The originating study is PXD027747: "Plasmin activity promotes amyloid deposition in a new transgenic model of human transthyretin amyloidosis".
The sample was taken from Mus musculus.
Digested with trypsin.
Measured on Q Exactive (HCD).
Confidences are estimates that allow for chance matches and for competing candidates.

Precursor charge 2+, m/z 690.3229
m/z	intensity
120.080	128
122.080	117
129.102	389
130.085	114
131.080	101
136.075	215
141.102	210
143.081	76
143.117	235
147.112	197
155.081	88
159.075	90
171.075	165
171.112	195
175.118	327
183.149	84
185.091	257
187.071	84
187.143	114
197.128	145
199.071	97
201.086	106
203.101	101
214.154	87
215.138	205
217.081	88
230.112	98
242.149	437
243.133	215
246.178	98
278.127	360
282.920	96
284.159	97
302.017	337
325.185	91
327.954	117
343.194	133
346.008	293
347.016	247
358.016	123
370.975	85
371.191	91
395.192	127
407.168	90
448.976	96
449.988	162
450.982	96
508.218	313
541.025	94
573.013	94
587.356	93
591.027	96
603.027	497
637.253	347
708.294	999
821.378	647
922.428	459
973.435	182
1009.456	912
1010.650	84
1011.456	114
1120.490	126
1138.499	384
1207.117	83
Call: AGLESTLAETECR
Certainty: 0.90
Alternative assignments: none
Share of listed intensity explained: 55%
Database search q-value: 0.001
Protein's organism: Mus musculus
Peaks accounted for: 143.117 is int GL-CO; 171.112 is int GL; 175.118 is y1; 187.143 is int TL-CO; 197.128 is int TL-H2O; 199.071 is int ES-H2O; 201.086 is int AE; 214.154 is a3; 215.138 is int TL; 217.081 is int ES; 242.149 is b3; 243.133 is int LE; 278.127 is y2; 343.194 is a4; 371.191 is b4; 407.168 is y3; 508.218 is y4; 637.253 is y5; 708.294 is y6; 821.378 is y7; 922.428 is y8; 1009.456 is y9; 1120.490 is y10-H2O; 1138.499 is y10